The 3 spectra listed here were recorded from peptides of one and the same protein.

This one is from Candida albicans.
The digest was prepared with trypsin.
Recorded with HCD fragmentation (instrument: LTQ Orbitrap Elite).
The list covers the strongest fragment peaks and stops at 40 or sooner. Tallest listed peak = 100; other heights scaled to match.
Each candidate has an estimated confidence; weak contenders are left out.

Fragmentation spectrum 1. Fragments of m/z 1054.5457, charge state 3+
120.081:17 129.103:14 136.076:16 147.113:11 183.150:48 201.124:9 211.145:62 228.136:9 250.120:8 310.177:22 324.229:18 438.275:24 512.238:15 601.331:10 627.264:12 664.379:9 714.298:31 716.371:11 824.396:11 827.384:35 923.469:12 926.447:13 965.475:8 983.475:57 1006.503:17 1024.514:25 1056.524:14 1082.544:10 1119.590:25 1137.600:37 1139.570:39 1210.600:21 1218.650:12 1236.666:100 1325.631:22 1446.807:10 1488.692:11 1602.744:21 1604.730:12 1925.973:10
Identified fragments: 147.11 y1, 310.18 y2, 512.24 y4, 627.26 y5, 714.30 y6, 827.38 y7, 926.45 y8, 983.48 y9, 1082.54 y10, 1139.57 y11, 1210.60 y12, 1325.63 y13, 1488.69 y14, 1602.74 y15, 1925.97 y18, 201.12 b2, 664.38 b7, 923.47 b10, 1024.51 b11, 1137.60 b12, 1236.67 b13, 1446.81 b15, 129.10 y1-H2O, 965.48 y9-H2O, 1006.50 b11-H2O, 1119.59 b12-H2O, 1218.65 b13-H2O, 183.15 internal PL-CO, 211.15 internal PL, 228.14 internal IN, 324.23 internal PLI, 438.28 internal PLIN, 716.37 internal PLINYD, 136.08 immonium Y
Peptide: ISVIGGHSGDTIVPLINYDAGVGVLSDSDYK [almost certain, 99%]

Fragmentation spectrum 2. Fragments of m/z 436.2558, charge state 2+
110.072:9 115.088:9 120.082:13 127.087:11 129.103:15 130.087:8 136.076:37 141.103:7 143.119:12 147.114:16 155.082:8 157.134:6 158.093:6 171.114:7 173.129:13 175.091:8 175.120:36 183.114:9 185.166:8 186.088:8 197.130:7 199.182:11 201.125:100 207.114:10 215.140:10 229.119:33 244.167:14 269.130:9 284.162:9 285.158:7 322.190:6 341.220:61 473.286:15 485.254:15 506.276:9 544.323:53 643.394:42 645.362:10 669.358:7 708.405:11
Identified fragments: 175.12 y1, 473.29 y4, 544.32 y5, 643.39 y6, 229.12 b2, 158.09 y1-NH3, 201.13 a2, 143.12 internal VA-CO, 171.11 internal VA, 186.09 internal AN, 285.16 internal VAN
Peptide: DLVANIAR [almost certain, 99%]

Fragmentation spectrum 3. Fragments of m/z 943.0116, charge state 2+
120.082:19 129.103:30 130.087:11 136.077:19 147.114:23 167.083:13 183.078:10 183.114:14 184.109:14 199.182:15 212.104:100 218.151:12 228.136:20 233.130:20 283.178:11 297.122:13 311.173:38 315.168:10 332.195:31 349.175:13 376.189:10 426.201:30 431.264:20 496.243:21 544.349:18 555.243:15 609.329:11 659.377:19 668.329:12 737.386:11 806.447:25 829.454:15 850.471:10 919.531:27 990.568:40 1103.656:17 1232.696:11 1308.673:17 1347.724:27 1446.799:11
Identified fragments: 147.11 y1, 218.15 y2, 332.20 y3, 431.26 y4, 544.35 y5, 659.38 y6, 806.45 y7, 919.53 y8, 990.57 y9, 1103.66 y10, 1232.70 y11, 1347.72 y12, 1446.80 y13, 829.45 y15^2, 228.14 b2, 129.10 y1-H2O, 130.09 y1-NH3, 315.17 y3-NH3, 184.11 internal NP-CO, 212.10 internal NP, 311.17 internal PNV, 376.19 internal LFD, 426.20 internal PNVD, 555.24 internal PNVDE, 668.33 internal PNVDEL, 120.08 immonium F
Peptide: LNPNVDELALFDIVNAK [almost certain, 99%]
Likely co-fragmented peptide: EANPYSEELLQIFSDK, charge 2, m/z 941.96; its peaks: 349.18 y3, 496.24 y4, 609.33 y5, 737.39 y6, 850.47 y7, 1308.67 y11

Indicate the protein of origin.
Malate dehydrogenase (MDH1-3, Q5A5S6).

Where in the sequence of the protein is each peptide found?
LNPNVDELALFDIVNAK (23-39), DLVANIAR (105-112), ISVIGGHSGDTIVPLINYDAGVGVLSDSDYK (178-208).

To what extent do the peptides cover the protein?
Covered: 56 of 342 residues = 16%.